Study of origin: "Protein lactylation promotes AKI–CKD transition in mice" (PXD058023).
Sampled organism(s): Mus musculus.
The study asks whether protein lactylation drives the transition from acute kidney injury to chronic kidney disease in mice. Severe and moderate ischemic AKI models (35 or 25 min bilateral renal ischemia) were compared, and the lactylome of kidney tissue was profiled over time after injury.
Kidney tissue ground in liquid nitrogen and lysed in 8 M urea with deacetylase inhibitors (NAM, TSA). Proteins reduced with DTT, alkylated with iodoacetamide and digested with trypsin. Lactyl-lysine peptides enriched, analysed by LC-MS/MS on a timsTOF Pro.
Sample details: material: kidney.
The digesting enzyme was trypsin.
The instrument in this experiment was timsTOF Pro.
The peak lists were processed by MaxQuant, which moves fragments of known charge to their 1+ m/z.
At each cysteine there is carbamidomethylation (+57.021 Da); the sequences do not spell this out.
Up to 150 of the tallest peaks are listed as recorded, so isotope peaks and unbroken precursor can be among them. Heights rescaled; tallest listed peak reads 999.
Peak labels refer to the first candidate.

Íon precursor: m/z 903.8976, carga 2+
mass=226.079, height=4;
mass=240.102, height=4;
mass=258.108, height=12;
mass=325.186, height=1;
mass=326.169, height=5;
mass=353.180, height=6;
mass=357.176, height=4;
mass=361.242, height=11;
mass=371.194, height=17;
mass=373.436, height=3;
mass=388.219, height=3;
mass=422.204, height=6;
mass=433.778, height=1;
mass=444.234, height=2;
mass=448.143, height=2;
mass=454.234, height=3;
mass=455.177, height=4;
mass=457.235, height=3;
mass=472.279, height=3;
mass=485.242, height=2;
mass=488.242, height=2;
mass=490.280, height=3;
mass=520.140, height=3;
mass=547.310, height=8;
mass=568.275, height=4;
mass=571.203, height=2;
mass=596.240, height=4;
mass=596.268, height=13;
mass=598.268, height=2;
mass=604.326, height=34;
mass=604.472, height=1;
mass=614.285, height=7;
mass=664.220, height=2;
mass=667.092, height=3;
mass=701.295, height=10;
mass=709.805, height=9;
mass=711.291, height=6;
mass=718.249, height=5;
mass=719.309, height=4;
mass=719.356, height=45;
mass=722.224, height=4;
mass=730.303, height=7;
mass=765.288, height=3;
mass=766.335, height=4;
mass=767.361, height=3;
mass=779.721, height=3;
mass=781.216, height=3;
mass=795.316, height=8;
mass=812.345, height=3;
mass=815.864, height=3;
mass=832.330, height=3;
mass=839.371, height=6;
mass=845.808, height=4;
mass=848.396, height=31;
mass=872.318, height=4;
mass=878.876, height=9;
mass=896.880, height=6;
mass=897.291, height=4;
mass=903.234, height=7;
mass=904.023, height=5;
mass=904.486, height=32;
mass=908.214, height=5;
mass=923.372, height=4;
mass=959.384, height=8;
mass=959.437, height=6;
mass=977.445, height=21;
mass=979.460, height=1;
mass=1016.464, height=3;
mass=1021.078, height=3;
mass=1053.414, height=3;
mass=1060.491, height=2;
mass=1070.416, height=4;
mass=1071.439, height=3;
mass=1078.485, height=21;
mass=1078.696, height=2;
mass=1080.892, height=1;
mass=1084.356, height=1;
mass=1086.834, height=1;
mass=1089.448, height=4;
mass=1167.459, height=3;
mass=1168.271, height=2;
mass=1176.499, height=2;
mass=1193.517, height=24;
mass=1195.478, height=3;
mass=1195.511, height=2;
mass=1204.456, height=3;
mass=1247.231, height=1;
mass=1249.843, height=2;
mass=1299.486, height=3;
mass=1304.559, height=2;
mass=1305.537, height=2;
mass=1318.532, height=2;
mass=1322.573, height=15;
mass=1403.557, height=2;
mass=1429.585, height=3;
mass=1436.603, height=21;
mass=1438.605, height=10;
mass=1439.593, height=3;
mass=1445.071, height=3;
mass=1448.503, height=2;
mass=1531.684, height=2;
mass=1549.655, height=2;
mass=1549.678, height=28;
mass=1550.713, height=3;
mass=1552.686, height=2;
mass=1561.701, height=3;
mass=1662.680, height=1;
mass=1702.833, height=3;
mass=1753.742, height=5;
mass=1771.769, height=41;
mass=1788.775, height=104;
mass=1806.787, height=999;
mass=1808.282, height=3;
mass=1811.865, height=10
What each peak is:
- y2 +K(+86.04)K, 361.242
- y3 +E, 490.280
- y4 +G, 547.310
- y5 +G, 604.326
- y6 +D, 719.356
- y7 +E, 848.396
- y8 +E, 977.445
- y9 +T, 1078.485
- y10 +D, 1193.517
- y11 +E, 1322.573
- y12 +N, 1436.603
- y13 +I, 1549.678
- y14++ +Q, 839.371
- b2 +EQ, 258.108
- b3 +I, 371.194
- b4 +N, 485.242
- b5 +E, 614.285
- b8 +DTE, 959.384
- y3-H2O, 472.279
- y8-H2O, 959.437
- y9-H2O, 1060.491
- y10-NH3, 1176.499
- y11-H2O, 1304.559
- y11-NH3, 1305.537
- y12-H2O++, 709.805
- y13-H2O, 1531.684
- y13-H2O++, 766.335
- b2-H2O, 240.102
- b3-H2O, 353.180
- b5-H2O, 596.268
- b6-H2O, 711.291
- b7-H2O, 812.345
- b9-H2O, 1070.416
- b12-H2O, 1299.486
- precursor, 1806.787
- int INE, 357.176
Likeliest peptide: EQINEDTEEDGGEK(+86.04)K (confidence 0.90)
Modifications: hydroxyisobutyrylation on K14 | Elemental formula: C72H115N19O35 | Theoretical neutral mass: 1805.7803 Da | Precursor error: +0.2 ppm | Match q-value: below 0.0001 | Protein match: High mobility group nucleosome-binding domain-containing protein 5 (Hmgn5, Q9JL35) | Location: 99-113 | Taxon: Mus musculus | Observed mass: 1805.781 Da | Residues whose order the peaks leave open: K14-K15